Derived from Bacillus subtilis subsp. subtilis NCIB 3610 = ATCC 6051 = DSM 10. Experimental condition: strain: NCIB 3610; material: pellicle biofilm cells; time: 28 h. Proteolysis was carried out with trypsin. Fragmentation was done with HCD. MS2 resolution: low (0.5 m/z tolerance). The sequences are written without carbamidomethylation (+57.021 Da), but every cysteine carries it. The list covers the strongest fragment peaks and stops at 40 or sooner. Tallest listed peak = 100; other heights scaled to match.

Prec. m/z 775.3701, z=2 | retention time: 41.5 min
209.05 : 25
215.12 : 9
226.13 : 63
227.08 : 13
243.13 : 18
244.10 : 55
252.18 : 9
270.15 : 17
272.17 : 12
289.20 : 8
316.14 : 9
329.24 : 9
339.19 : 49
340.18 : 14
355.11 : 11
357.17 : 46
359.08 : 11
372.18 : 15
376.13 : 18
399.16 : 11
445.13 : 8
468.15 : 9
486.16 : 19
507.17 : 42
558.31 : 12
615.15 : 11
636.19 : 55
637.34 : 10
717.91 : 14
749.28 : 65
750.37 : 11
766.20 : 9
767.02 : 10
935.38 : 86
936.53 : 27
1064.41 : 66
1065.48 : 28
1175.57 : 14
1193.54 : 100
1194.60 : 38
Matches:
  DKLEEWIEMSNR (99%)
Mods: none; Chemical formula: C66H104N18O23S; Calculated monoisotopic mass: 1548.7242 Da; Error: +0.9 ppm; Matched intensity: 82%; Source protein: General stress protein 13 (yugI, P80870); Observed mass: 1548.726 Da; Order not fixed by the main ion series: N11-R12
Peaks accounted for:
* 289.20 = y2 +NR
* 376.13 = y3 +S
* 507.17 = y4 +M
* 636.19 = y5 +E
* 749.28 = y6 +I
* 935.38 = y7 +W
* 1064.41 = y8 +E
* 1193.54 = y9 +E
* 717.91 = y11++ +KL
* 244.10 = b2 +DK
* 357.17 = b3 +L
* 486.16 = b4 +E
* 615.15 = b5 +E
* 272.17 = y2-NH3
* 359.08 = y3-NH3
* 226.13 = b2-H2O
* 339.19 = b3-H2O
* 468.15 = b4-H2O
* 329.24 = a3
* 766.20 = parent-H2O++
* 637.34 = y5 13C
* 750.37 = y6 13C
* 936.53 = y7 13C
* 1065.48 = y8 13C
* 1194.60 = y9 13C